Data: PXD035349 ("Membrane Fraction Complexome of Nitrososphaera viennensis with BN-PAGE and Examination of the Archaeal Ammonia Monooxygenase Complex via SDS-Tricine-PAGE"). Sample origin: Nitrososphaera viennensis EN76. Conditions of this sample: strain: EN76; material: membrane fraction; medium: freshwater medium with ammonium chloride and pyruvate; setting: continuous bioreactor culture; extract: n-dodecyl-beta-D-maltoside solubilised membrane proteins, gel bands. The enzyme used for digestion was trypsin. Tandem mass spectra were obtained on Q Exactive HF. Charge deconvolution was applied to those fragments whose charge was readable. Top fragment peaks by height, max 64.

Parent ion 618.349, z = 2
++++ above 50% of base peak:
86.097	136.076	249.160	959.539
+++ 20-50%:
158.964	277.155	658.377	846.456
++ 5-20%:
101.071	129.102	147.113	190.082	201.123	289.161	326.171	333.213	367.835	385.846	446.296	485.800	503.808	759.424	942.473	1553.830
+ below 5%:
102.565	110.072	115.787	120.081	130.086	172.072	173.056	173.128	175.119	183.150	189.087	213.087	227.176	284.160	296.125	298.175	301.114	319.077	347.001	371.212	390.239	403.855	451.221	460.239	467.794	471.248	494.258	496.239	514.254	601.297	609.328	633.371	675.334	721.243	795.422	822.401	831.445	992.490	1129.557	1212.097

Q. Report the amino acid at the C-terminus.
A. K, lysine.

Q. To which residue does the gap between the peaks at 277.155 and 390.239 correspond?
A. The difference is 113.084, which corresponds to leucine or isoleucine (L/I), residue mass 113.084.

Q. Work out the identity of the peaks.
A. y1+ +K 147.113 | y3+ +SV 333.213 | y4+ +I 446.296 | y6+ +PD 658.377 | y7+ +T 759.424 | y8+ +S 846.456 | y9+ +L 959.539 | b2+ +YI 277.155 | b3+ +L 390.239 | y1-H2O+ 129.102 | y1-NH3+ 130.086 | y7-H2O++ 371.212 | a2+ 249.160 | LS-CO internal 173.128 | ST internal 189.087 | LS internal 201.123 | PD internal 213.087 | IL internal 227.176 | PDI internal 326.171 | immonium L/I 86.097 | immonium Y 136.076

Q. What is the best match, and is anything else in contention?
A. YILSTPDISVK [99%]

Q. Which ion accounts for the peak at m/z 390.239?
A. m/z 390.239: b3+, the first 3 residues (YIL), charge 1+.